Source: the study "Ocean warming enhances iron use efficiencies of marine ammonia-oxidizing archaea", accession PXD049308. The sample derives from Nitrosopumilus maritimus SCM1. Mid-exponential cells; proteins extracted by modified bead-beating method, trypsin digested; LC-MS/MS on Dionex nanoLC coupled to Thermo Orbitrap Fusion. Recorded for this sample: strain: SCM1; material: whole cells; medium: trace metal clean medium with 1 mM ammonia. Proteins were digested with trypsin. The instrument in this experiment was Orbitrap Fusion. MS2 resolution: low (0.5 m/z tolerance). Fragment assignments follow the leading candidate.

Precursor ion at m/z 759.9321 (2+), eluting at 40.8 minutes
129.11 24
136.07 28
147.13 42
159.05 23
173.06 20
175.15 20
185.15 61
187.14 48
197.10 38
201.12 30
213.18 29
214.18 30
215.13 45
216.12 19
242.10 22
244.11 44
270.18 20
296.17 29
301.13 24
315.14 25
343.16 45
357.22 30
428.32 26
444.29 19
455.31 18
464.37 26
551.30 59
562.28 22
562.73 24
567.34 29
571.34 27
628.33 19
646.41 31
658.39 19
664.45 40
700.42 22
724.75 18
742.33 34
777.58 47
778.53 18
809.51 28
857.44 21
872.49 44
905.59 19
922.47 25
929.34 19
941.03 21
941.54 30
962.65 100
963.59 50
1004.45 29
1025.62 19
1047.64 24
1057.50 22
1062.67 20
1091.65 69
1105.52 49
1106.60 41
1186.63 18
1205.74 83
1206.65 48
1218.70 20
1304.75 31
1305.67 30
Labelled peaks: 962.65 = y9, 1205.74 = y11, 1091.65 = y10, 551.30 = y5, 963.59 = y9+i, 187.14 = a2, 1206.65 = y11+i, 777.58 = y7, 215.13 = b2, 147.13 = y1, 664.45 = y6, 197.10 = b2-H2O, 742.33 = b7, 1304.75 = y12, 646.41 = y6-H2O, 1305.67 = y12+i, 296.17 = b3-H2O, 428.32 = b4, 464.37 = y4, 129.11 = y1-H2O, 905.59 = y8, 778.53 = y7+i
Suggested sequence: LTVNEGQLLSFAVK 99%
Modifications: none | Formula: C69H115N17O21 | Calculated mass: 1517.8453 Da | Explained intensity: 46% | Bonds covered: 10 of 13 | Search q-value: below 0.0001 | Organism: Nitrosopumilus maritimus | Measured neutral mass: 1517.850 Da | Order taken from the database: L1-T2, F11-V13